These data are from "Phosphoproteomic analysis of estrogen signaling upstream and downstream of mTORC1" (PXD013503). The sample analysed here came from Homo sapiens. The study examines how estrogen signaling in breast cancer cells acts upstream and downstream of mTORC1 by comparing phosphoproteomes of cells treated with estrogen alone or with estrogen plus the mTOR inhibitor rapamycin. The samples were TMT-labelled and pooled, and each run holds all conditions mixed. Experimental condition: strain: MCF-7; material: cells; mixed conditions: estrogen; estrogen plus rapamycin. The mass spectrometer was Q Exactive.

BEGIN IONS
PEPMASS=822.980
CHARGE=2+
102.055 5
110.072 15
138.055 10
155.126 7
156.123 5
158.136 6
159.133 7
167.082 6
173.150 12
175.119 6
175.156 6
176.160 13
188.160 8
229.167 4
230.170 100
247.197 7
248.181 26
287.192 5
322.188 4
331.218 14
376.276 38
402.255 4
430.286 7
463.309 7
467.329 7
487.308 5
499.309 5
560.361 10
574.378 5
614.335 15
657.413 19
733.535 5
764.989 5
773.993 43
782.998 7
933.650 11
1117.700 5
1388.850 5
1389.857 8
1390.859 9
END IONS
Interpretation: (tmt)-TVS(ph)DSIK(tmt)K(tmt)
How sure: 99%
Alternative assignments: -
Chemical formula: C61[13C]12H129N13[15N]3O23P; Calculated monoisotopic mass: 1643.9468 Da; Share of listed intensity explained: 51%; From protein: Talin-1 (TLN1, Q9Y490); Residues: 1639-1646; Stretches of unproven order: S3-D4, S5-I6
Matched peaks:
| m/z | ion |
|---|---|
| 376.276 | y1 |
| 733.535 | y2 |
| 933.650 | y4 |
| 467.329 | y4^2 |
| 331.218 | b1 |
| 430.286 | b2 |
| 1117.700 | y6-H3PO4 |
| 499.309 | b3-H3PO4 |
| 614.335 | b4-H3PO4 |
| 773.993 | parent-H3PO4^2 |
| 230.170 | tag ion |